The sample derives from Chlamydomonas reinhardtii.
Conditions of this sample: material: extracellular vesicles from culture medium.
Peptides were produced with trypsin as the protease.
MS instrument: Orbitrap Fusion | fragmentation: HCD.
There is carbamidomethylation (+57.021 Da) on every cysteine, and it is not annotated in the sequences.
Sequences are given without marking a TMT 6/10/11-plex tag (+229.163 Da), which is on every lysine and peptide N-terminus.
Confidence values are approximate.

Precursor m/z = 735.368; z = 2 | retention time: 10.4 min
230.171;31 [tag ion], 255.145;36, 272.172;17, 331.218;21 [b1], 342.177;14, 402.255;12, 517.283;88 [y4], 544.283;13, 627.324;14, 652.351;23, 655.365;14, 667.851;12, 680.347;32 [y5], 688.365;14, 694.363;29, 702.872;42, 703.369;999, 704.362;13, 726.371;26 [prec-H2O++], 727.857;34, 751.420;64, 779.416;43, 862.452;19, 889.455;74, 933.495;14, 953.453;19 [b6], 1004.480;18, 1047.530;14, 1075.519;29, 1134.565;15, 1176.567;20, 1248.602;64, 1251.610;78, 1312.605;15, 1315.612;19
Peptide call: TTNDEYADRR
How sure: fairly high
Calculated monoisotopic mass: 1468.7109 Da
Intensity explained: 11%
Backbone bonds with an ion: 3 of 9
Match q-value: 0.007
Taxon: Chlamydomonas reinhardtii